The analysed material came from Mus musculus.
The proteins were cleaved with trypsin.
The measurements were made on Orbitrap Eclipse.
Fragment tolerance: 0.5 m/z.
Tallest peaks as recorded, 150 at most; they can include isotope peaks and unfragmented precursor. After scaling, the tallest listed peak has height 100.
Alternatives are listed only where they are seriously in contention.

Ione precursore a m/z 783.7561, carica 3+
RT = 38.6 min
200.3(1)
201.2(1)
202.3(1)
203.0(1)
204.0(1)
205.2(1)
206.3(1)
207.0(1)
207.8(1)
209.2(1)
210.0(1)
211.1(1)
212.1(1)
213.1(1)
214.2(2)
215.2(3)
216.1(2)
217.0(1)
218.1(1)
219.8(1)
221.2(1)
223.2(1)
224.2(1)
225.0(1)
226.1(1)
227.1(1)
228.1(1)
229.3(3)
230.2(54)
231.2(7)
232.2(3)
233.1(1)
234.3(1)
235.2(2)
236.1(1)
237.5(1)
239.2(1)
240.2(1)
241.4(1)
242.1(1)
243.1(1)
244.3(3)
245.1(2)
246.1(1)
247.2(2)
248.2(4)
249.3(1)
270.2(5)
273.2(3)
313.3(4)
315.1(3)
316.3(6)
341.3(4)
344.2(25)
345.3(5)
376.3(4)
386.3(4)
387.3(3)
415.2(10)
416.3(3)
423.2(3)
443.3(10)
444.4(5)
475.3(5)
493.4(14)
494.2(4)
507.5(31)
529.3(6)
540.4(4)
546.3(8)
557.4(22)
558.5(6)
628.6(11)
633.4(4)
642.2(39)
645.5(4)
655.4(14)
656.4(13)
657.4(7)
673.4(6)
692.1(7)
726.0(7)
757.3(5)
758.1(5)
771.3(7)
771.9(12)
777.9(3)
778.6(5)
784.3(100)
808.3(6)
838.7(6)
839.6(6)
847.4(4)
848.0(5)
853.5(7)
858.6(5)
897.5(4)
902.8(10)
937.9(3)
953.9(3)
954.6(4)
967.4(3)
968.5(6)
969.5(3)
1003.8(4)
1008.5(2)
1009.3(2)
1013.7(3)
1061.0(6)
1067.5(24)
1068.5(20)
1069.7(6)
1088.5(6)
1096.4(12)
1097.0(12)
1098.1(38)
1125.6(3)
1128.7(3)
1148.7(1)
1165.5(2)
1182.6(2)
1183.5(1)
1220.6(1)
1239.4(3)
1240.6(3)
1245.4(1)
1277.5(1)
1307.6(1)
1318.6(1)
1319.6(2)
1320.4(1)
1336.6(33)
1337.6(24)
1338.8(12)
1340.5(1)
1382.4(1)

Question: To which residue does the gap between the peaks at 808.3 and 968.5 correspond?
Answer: Gap 160.2: cysteine (C) with carbamidomethylation, residue mass 160.0.

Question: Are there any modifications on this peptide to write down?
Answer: Yes. Modification(s): a TMT 6/10/11-plex tag on the N-terminus, a TMT 6/10/11-plex tag on K5 and carbamidomethylation on C10.

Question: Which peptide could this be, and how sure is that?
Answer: (tmt)-NVNVK(tmt)PGDVC(cam)YVAGWGR
Certainty: high, 99%
Not ruled out: none

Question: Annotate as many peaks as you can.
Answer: 214.2 is y2-18, 215.2 is y2-17, 316.3 is a1, 344.2 is b1, 415.2 is a2, 443.3 is b2, 475.3 is y4, 507.5 is b5(2+), 529.3 is a3, 546.3 is y5, 557.4 is b3, 558.5 is b3 iso1, 642.2 is b8(2+), 645.5 is y6, 771.9 is b10(2+), 808.3 is y7, 847.4 is y13(2+), 902.8 is b12(2+), 937.9 is b13(2+), 968.5 is y8, 969.5 is y8 iso1, 1003.8 is y16(2+), 1013.7 is b5, 1067.5 is y9, 1068.5 is y9 iso1, 1088.5 is b16(2+), 1165.5 is y10-17, 1182.6 is y10, 1183.5 is y10 iso1, 1318.6 is y12-18, 1319.6 is y12-17, 1320.4 is y12-17 iso1, 1336.6 is y12, 1337.6 is y12 iso1

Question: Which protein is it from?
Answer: Granzyme B(G,H) (Gzmb, P04187), residues 133 to 149.

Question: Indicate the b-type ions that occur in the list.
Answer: b1, b2, b3, b5, b8, b10, b12, b13 and b16.

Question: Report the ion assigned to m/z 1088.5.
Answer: m/z 1088.5 represents b16(2+), namely the first 16 residues (NVNVKPGDVCYVAGWG), charge 2+.